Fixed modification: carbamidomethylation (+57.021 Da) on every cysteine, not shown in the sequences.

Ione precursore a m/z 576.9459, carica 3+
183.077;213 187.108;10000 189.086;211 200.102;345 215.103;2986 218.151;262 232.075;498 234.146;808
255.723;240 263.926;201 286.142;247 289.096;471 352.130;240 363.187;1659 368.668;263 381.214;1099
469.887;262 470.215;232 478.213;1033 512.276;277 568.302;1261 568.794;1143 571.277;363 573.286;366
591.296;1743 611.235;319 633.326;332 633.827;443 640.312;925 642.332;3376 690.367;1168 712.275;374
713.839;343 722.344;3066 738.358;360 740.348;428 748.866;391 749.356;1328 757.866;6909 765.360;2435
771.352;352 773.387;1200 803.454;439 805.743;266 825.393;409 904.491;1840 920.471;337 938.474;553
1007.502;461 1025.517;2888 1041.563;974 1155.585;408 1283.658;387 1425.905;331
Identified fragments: 363.187 (y3 +SQ[+0.9840]K); 478.213 (y4 +D); 591.296 (y5 +L); 690.367 (y6 +V); 803.454 (y7 +L); 904.491 (y8 +T); 1041.563 (y9 +H); 1155.585 (y10 +N); 1283.658 (y12 +GA); 642.332 (y12++); 722.344 (y13++ +C); 757.866 (y14++ +A); 215.103 (b2 +DV); 286.142 (b3 +A); 573.286 (y5-H2O); 512.276 (y9-H2O++); 633.326 (y12-H2O++); 633.827 (y12-NH3++); 713.839 (y13-NH3++); 748.866 (y14-H2O++); 749.356 (y14-NH3++); 187.108 (a2); 571.277 (p-NH3+++); 232.075 (internal-AC); 289.096 (internal-ACG)
Proposed peptide: DVACGANHTLVLDSQ[+0.9840]K (0.99)
Formula: C71H117N21O27S | Precursor error: +0.6 ppm | Source protein: Protein RCC2 (RCC2, Q9P258) | Position in protein: 334-349 | Species: Homo sapiens | Precursor neutral mass: 1727.816 Da | Order not shown by the fragments: D1-V2, G5-A6, S14-K16

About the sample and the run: Species: Homo sapiens. Recorded for this sample: run type: fraction series; material: cell lysate tryptic digest; method: 2D SCX-RP UHPLC-MS/MS, long gradients; fraction: SCX 50 mM salt step. Peptides were produced with trypsin as the protease. The peptide ions were fragmented by HCD.